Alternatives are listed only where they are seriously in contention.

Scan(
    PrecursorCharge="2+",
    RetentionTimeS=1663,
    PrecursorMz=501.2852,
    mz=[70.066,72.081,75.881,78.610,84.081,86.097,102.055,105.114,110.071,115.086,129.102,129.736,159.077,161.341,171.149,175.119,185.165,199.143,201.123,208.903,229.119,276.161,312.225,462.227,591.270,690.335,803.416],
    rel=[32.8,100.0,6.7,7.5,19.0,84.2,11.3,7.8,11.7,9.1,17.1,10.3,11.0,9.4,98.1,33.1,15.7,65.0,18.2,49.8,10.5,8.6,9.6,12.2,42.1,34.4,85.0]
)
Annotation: 175.119 y1 +R; 462.227 y4 +ASE; 591.270 y5 +E; 690.335 y6 +V; 803.416 y7 +L; 199.143 b2 +VV; 312.225 b3 +L; 171.149 a2; 159.077 int AS; 201.123 int VE-CO; 229.119 int VE; 72.081 immonium V; 86.097 immonium L/I; 102.055 immonium E
Suggested sequence: VVLVEASER
Match confidence: secure
Modifications: none | Theoretical neutral mass: 1000.5553 Da | Error: +0.5 ppm | Share of listed intensity explained: 75% | Bonds covered: 5 of 8 | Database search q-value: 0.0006 | Protein: Protoporphyrinogen oxidase (PPOX, A0ABI7Y4G5) | Residues: 30-38 | Protein's organism: Felis catus | Order taken from the database: A6-E8

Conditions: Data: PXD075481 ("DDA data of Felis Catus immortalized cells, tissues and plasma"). The sample material stems from Felis catus. Sample conditions: material: brain tissue; health: healthy. The protease used was trypsin. The instrument in this experiment was Q Exactive HF; ions were fragmented by HCD.